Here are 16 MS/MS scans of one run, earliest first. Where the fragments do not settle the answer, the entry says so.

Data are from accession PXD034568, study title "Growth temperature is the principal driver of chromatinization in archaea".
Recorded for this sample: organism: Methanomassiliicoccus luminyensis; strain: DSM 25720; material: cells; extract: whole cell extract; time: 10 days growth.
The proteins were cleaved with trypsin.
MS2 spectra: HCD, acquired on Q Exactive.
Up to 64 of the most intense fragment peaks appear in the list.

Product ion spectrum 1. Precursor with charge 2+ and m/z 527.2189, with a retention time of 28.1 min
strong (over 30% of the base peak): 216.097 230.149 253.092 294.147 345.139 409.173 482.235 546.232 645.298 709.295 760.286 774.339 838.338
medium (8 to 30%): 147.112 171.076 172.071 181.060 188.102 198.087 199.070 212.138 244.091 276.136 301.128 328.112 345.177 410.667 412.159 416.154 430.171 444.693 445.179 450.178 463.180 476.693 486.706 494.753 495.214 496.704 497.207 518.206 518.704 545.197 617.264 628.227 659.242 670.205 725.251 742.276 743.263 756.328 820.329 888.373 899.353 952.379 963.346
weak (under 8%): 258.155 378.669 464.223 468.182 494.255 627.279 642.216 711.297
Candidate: TNEYHDM(+15.99)K, 0.99
Elemental formula: C43H64N12O17S | Share of listed intensity explained: 77%
Ions assigned: y1 (147.112) | a2 (188.102) | b2-H2O (198.087) | b2-NH3 (199.070) | b2 (216.097) | y2-CH4SO (230.149) | internal-NE (244.091) | internal-HD (253.092) | y2-H2O (276.136) | y2 (294.147) | internal-YH (301.128) | b3-NH3 (328.112) | b3 (345.139) | y3-CH4SO (345.177) | y3 (409.173) | y6-H2O²⁺ (410.667) | internal-EYH-H2O (412.159) | internal-YHD (416.154) | internal-EYH (430.171) | y7-CH4SO²⁺ (444.693) | y7-NH3²⁺ (468.182) | y7²⁺ (476.693) | y4-CH4SO (482.235) | precursor-CH4SO²⁺ (495.214) | precursor-H2O²⁺ (518.206) | precursor-NH3²⁺ (518.704) | internal-EYHD (545.197) | y4 (546.232) | b5-NH3 (628.227) | y5-CH4SO (645.298) | y5 (709.295) | b6-H2O (742.276) | b6-NH3 (743.263) | b6 (760.286) | y6-CH4SO (774.339) | y6-H2O (820.329) | y6 (838.338) | y7 (952.379)

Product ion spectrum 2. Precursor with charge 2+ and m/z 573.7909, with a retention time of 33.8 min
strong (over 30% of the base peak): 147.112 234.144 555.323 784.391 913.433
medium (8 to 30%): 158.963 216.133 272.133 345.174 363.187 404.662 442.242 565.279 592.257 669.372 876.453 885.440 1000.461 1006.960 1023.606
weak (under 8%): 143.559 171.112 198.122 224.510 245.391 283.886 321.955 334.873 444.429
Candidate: RDAVINEDSK, 0.85 / RDAVINDESK, 0.10
The peaks leave doubt about the order of one residue pair.
Elemental formula: C46H79N15O19 | Share of listed intensity explained: 53%
Ions assigned, taking the likeliest candidate: y1 (147.112) | internal-AV (171.112) | y2-H2O (216.133) | y2 (234.144) | b2 (272.133) | b4 (442.242) | b5 (555.323) | precursor-NH3²⁺ (565.279) | y5 (592.257) | b6 (669.372) | a8 (885.440) | b8 (913.433) | b9 (1000.461)

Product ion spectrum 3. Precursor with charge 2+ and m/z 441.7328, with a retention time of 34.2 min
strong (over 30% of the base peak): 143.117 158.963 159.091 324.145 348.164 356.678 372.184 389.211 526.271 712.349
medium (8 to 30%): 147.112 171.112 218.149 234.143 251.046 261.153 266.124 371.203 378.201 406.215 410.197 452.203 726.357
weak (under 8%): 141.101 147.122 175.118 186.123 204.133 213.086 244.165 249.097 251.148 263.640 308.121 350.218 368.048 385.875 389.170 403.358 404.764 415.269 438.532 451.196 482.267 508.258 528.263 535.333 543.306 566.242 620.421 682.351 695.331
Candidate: none found

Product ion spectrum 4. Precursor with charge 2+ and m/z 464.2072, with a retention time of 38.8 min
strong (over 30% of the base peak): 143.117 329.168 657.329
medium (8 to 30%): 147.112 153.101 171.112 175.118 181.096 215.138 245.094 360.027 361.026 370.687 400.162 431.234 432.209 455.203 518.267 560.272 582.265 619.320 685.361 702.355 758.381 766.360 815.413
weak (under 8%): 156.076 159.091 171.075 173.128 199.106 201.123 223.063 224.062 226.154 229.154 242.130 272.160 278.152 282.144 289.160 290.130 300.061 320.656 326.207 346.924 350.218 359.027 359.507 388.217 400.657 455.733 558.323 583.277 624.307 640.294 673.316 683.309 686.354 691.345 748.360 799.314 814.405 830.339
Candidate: none found

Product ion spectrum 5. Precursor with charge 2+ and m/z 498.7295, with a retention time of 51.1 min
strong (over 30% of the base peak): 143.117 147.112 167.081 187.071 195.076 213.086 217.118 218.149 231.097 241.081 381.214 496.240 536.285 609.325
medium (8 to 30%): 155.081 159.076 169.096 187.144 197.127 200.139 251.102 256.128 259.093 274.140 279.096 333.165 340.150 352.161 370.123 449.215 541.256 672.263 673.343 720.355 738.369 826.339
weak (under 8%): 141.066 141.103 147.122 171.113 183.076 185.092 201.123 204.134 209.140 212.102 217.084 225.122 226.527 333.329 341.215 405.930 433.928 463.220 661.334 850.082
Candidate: EEEIDYAK, 0.95
Elemental formula: C43H65N9O18 | Share of listed intensity explained: 46%
Ions assigned: y1 (147.112) | y2-H2O (200.139) | y2-NH3 (201.123) | y2 (218.149) | a2 (231.097) | b2-H2O (241.081) | internal-DY-CO (251.102) | b2 (259.093) | internal-DY (279.096) | b3-H2O (370.123) | y3 (381.214) | internal-IDYA (463.220) | y4 (496.240) | y5 (609.325) | y6-H2O (720.355) | y6 (738.369)

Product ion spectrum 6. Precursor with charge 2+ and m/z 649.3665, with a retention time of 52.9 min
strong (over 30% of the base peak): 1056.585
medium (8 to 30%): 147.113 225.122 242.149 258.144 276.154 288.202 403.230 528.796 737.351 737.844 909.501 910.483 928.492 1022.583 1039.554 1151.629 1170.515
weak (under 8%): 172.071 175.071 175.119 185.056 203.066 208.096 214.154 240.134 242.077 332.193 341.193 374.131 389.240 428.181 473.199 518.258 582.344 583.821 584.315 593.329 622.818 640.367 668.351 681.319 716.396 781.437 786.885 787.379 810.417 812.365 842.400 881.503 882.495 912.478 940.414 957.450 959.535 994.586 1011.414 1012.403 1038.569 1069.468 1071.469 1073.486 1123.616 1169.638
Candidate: IQPSRPMVIEK, 0.90
Elemental formula: C57H100N16O16S | Share of listed intensity explained: 59%
Ions assigned: y1 (147.113) | a2 (214.154) | b2-NH3 (225.122) | b2 (242.149) | y2-H2O (258.144) | y2 (276.154) | internal-PSR (341.193) | y3 (389.240) | y9²⁺ (528.796) | b5 (582.344) | y10-H2O²⁺ (583.821) | y10-NH3²⁺ (584.315) | precursor-H2O²⁺ (640.367) | internal-PSRPMV (668.351) | y6 (716.396) | b7 (810.417) | a8 (881.503) | b8 (909.501) | y8 (959.535) | a9 (994.586) | b9 (1022.583) | y9-H2O (1038.569) | y9-NH3 (1039.554) | y9 (1056.585) | b10 (1151.629)

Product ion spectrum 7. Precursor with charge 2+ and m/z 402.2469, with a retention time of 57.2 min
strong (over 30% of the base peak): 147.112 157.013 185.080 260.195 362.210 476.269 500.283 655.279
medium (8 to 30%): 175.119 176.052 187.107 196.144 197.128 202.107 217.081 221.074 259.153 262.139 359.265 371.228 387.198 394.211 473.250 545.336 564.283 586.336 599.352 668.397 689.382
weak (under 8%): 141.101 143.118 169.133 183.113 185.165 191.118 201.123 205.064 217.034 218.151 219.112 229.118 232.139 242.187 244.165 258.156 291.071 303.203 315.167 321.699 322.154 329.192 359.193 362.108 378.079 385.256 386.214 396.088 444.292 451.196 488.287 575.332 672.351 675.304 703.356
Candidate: not identified

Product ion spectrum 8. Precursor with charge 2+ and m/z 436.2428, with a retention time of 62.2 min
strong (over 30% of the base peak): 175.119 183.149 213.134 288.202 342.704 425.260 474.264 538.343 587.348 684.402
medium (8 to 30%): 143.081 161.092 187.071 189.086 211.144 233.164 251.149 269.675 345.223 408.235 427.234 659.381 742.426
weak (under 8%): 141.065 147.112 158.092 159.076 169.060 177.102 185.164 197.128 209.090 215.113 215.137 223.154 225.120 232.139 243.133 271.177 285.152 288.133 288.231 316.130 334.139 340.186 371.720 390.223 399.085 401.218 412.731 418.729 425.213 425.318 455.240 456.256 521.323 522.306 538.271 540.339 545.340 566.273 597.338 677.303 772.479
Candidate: EGFIHIR, 0.90
Elemental formula: C40H62N12O10 | Share of listed intensity explained: 42%
Ions assigned: y1-NH3 (158.092) | a2 (159.076) | b2-H2O (169.060) | y1 (175.119) | b2 (187.071) | internal-IH-CO (223.154) | internal-IH (251.149) | y4²⁺ (269.675) | y2-NH3 (271.177) | y2 (288.202) | b3-H2O (316.130) | b3 (334.139) | y6²⁺ (371.720) | y3-NH3 (408.235) | y3 (425.260) | precursor-H2O²⁺ (427.234) | internal-GFIH (455.240) | y4 (538.343) | b5-H2O (566.273) | y6 (742.426)

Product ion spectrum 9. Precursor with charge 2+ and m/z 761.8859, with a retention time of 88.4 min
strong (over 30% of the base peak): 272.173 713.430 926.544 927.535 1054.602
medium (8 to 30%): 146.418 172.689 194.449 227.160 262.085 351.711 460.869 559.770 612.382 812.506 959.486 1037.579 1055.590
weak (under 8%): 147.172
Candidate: YSAM(+15.99)QNVTINLPR, 0.95
Elemental formula: C65H107N19O21S | Share of listed intensity explained: 62%
Ions assigned: y2 (272.173) | y5 (612.382) | y6 (713.430) | y7 (812.506) | y8 (926.544) | y9-NH3 (1037.579) | y9 (1054.602)

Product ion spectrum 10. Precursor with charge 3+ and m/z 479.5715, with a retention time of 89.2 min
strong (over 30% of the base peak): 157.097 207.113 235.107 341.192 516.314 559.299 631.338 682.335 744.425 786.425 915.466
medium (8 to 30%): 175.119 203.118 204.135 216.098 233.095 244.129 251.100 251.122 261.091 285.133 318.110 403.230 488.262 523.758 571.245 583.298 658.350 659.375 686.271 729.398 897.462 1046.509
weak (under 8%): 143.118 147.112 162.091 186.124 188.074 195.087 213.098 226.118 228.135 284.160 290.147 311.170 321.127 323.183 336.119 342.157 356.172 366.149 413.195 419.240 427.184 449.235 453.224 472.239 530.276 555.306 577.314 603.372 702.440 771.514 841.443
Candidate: GVSFMEGAIGFHGK, 0.99
Elemental formula: C65H97N17O18S | Share of listed intensity explained: 34%
Ions assigned: y1 (147.112) | b2 (157.097) | y2-H2O (186.124) | y2 (204.135) | b3-H2O (226.118) | b3 (244.129) | internal-MEG (318.110) | y3-H2O (323.183) | y3 (341.192) | internal-GFH (342.157) | internal-SFM (366.149) | y9-H2O²⁺ (449.235) | y4 (488.262) | y10²⁺ (523.758) | y7 (729.398) | y8 (786.425) | y9-H2O (897.462) | y9 (915.466) | y10 (1046.509)

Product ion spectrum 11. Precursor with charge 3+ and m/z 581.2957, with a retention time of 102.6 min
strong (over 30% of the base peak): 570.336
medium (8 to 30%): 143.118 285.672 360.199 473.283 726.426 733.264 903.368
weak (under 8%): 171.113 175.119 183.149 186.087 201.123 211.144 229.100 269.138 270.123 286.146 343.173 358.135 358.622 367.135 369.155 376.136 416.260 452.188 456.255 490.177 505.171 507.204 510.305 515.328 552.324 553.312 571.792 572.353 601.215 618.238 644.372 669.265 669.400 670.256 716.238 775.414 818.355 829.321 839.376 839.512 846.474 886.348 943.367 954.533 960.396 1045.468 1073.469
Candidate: GIPMM(+15.99)NQDIGVPLGQR, 0.50 / GIPM(+15.99)MNQDIGVPLGQR, 0.45
These differ only in where the modification sits.
Ions assigned, taking the likeliest candidate: a2 (143.118) | b2 (171.113) | y1 (175.119) | internal-IP-CO (183.149) | internal-GQ (186.087) | internal-IP (211.144) | internal-PM (229.100) | y5²⁺ (285.672) | y3-NH3 (343.173) | internal-NQD (358.135) | y3 (360.199) | internal-PMM(+15.99) (376.136) | y4-NH3 (456.255) | y4 (473.283) | internal-PMM(+15.99)N (490.177) | internal-M(+15.99)NQD (505.171) | y5-NH3 (553.312) | y5 (570.336) | internal-PMM(+15.99)NQ (618.238) | y6 (669.400) | y7 (726.426) | internal-PMM(+15.99)NQD (733.264) | b8-CH4SO (839.376) | y8 (839.512) | b8-NH3 (886.348) | b8 (903.368) | y9 (954.533) | b10 (1073.469)

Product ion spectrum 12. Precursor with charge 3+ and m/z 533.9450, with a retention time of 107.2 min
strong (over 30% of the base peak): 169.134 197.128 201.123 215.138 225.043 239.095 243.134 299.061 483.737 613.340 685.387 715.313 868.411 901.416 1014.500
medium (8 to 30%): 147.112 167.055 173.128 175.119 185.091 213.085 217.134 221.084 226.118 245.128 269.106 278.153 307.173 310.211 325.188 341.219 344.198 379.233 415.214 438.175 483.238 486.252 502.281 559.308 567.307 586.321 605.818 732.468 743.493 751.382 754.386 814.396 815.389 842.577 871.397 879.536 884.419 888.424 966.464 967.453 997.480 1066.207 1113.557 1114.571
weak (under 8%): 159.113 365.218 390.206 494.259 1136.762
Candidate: LEFPVISVNDAHMK, 0.99
Elemental formula: C72H114N18O21S | Share of listed intensity explained: 39%
Ions assigned: y1 (147.112) | a2 (215.138) | b2 (243.134) | y2 (278.153) | internal-PVI (310.211) | internal-FPV (344.198) | b3 (390.206) | y3 (415.214) | internal-NDAH (438.175) | y4 (486.252) | b5 (586.321) | y11²⁺ (605.818) | y6 (715.313) | y7 (814.396) | y8 (901.416) | y9-NH3 (997.480) | y9 (1014.500) | y10 (1113.557) | b10 (1114.571)

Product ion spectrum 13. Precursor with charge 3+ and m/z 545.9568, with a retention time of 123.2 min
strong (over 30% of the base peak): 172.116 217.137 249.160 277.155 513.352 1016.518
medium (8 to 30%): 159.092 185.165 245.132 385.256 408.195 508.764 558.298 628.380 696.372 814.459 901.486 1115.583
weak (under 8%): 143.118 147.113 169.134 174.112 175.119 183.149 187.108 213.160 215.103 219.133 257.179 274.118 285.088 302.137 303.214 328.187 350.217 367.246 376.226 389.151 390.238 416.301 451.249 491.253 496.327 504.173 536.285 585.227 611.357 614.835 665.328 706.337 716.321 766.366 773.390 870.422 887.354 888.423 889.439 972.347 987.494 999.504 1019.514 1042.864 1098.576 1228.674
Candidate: MIYLVDSWDPLRK, 0.99
Elemental formula: C76H118N18O20S | Share of listed intensity explained: 82%
Ions assigned: y1 (147.113) | immonium W (159.092) | internal-LV-CO (185.165) | internal-VD-CO (187.108) | internal-LV (213.160) | internal-VD (215.103) | a2 (217.137) | b2 (245.132) | internal-IY-CO (249.160) | y4²⁺ (257.179) | internal-SW (274.118) | internal-IY (277.155) | internal-VDS (302.137) | y2 (303.214) | internal-LVD (328.187) | internal-PLR (367.246) | internal-YLV (376.226) | internal-IYL (390.238) | b3 (408.195) | y3 (416.301) | y7²⁺ (451.249) | internal-YLVD (491.253) | y4-NH3 (496.327) | internal-DSWD (504.173) | y8²⁺ (508.764) | y4 (513.352) | y9²⁺ (558.298) | y5-NH3 (611.357) | y10²⁺ (614.835) | y5 (628.380) | y11²⁺ (696.372) | y6 (814.459) | y7 (901.486) | y8-NH3 (999.504) | y8 (1016.518) | y9 (1115.583) | y10 (1228.674)

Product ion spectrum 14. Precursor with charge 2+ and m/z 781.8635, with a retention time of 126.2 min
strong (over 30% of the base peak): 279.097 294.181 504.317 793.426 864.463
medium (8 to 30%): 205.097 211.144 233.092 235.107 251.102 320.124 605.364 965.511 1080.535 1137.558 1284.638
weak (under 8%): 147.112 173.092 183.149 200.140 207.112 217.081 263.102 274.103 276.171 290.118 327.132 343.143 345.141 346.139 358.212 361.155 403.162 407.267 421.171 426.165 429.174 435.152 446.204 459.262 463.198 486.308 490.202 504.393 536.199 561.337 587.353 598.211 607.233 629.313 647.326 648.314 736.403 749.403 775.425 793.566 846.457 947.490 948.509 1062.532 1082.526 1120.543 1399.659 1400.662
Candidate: YDFGDTAGMTPLFK, 0.99
Elemental formula: C72H103N15O22S | Share of listed intensity explained: 87%
Ions assigned: y1 (147.112) | internal-TA (173.092) | internal-PL-CO (183.149) | internal-FG (205.097) | internal-PL (211.144) | internal-DT (217.081) | internal-DF-CO (235.107) | a2 (251.102) | internal-DF (263.102) | internal-GDT (274.103) | y2-H2O (276.171) | b2 (279.097) | internal-GMT (290.118) | y2 (294.181) | internal-DFG (320.124) | internal-GDTA (345.141) | internal-PLF (358.212) | internal-TAGM (361.155) | y3 (407.267) | internal-FGDT (421.171) | b3 (426.165) | internal-DFGD (435.152) | internal-TPLF (459.262) | y4-H2O (486.308) | y4 (504.317) | y5-H2O (587.353) | b5 (598.211) | y5 (605.364) | y6 (736.403) | y7 (793.426) | y8-H2O (846.457) | y8 (864.463) | y9 (965.511) | y10-H2O (1062.532) | y10 (1080.535) | y11 (1137.558) | y12 (1284.638) | y13 (1399.659) | y13+i (1400.662)

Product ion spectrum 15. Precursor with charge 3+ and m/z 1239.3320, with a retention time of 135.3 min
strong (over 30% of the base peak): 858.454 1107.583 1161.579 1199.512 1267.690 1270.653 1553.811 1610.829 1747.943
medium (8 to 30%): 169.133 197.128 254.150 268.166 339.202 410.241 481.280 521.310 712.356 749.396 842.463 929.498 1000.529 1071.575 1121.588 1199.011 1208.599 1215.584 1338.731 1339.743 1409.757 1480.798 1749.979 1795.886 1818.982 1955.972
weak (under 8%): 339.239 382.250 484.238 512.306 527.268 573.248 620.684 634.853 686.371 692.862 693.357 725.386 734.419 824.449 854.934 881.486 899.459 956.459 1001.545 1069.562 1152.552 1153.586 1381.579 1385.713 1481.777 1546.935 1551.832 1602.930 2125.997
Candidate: no reliable match

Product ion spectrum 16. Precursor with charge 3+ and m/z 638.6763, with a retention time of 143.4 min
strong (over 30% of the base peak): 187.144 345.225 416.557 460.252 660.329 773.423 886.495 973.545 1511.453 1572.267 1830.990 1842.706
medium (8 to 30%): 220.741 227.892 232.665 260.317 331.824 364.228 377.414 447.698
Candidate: no reliable match